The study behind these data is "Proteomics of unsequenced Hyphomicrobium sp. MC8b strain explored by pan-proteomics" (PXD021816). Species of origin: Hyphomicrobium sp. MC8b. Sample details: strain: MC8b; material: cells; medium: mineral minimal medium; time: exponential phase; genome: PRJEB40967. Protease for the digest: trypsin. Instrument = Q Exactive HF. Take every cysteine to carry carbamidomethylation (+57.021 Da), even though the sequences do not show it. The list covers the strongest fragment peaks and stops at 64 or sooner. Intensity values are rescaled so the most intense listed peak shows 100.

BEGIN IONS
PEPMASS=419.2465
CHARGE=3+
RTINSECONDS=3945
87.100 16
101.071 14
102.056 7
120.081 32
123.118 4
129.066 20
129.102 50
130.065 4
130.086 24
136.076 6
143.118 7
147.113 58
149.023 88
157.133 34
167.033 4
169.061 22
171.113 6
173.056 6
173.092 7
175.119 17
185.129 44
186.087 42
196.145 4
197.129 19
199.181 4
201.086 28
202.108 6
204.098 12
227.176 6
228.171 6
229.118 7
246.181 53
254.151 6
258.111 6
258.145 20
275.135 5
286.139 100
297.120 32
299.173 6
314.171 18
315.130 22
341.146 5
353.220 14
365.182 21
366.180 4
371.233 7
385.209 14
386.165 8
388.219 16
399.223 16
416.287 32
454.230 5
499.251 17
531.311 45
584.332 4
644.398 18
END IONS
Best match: LAEGQIIDGLVK
Assignment confidence: 99%
Runners-up: none close
PTMs: none
Formula: C56H98N14O18
Theoretical neutral mass: 1254.7184 Da
Matched intensity: 57%
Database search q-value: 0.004
Observed mass: 1254.718 Da
Order not shown by the fragments: L1-A2, G4-Q5, G9-L10
Explained peaks:
101.071	immonium Q
102.056	immonium E
129.102	y1-H2O
130.086	y1-NH3
147.113	y1
157.133	a2
185.129	b2
228.171	y2-H2O
246.181	y2
258.111	int. AEG
286.139	int. IDG
297.120	int. EGQ-H2O
299.173	int. GQI
314.171	b3
315.130	int. EGQ
385.209	int. DGLV
386.165	int. AEGQ
399.223	int. IIDG
416.287	y4
499.251	b5
531.311	y5
644.398	y6